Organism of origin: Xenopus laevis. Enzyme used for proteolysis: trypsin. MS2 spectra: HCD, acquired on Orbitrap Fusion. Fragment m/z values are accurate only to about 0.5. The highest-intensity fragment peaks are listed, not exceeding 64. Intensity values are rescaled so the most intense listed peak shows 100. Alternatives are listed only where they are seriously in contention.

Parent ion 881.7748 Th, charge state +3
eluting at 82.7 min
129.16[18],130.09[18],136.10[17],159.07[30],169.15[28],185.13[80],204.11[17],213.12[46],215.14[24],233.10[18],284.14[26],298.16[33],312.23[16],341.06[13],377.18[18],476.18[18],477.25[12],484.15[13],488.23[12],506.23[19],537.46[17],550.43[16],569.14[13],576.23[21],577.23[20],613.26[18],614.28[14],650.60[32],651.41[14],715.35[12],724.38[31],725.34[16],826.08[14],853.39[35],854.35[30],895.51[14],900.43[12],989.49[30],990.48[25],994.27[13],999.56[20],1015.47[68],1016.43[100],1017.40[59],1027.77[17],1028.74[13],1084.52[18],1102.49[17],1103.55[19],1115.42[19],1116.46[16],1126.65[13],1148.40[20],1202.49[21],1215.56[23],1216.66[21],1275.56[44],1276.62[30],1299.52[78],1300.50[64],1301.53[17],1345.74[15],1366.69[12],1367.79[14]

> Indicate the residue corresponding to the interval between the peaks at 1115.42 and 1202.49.
Gap: 87.07 | Match: serine (S) | Residue mass: 87.03

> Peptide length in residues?
Length: 22 residues.

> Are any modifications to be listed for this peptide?
The answer is no.

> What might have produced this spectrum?
TTIWTEKELLEPSVYEFAETEK - 99%

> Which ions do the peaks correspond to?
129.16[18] y1-H2O,130.09[18] y1-NH3,136.10[17] immonium Y,159.07[30] immonium W,169.15[28] unassigned,185.13[80] b2-H2O,204.11[17] unassigned,213.12[46] unassigned,215.14[24] unassigned,233.10[18] unassigned,284.14[26] unassigned,298.16[33] b3-H2O,312.23[16] unassigned,341.06[13] unassigned,377.18[18] y3,476.18[18] unassigned,477.25[12] unassigned,484.15[13] b4-H2O,488.23[12] y4-H2O,506.23[19] y4,537.46[17] unassigned,550.43[16] unassigned,569.14[13] unassigned,576.23[21] unassigned,577.23[20] y5,613.26[18] unassigned,614.28[14] unassigned,650.60[32] y11 2+,651.41[14] unassigned,715.35[12] unassigned,724.38[31] y6,725.34[16] y6 isotope,826.08[14] unassigned,853.39[35] y7,854.35[30] unassigned,895.51[14] unassigned,900.43[12] unassigned,989.49[30] b8,990.48[25] unassigned,994.27[13] unassigned,999.56[20] unassigned,1015.47[68] unassigned,1016.43[100] y8,1017.40[59] y8 isotope,1027.77[17] unassigned,1028.74[13] unassigned,1084.52[18] b9-H2O,1102.49[17] b9,1103.55[19] unassigned,1115.42[19] y9,1116.46[16] y9 isotope,1126.65[13] unassigned,1148.40[20] unassigned,1202.49[21] y10,1215.56[23] b10,1216.66[21] b10 isotope,1275.56[44] unassigned,1276.62[30] unassigned,1299.52[78] y11,1300.50[64] y11 isotope,1301.53[17] unassigned,1345.74[15] unassigned,1366.69[12] unassigned,1367.79[14] unassigned

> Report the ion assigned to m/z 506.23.
m/z 506.23 = y4; the last 4 residues (ETEK), charge 1+.

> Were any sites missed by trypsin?
Uncut after K7; total 1.

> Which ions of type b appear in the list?
b8, b9 and b10.

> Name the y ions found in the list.
y3, y4, y5, y6, y7, y8, y9, y10 and y11.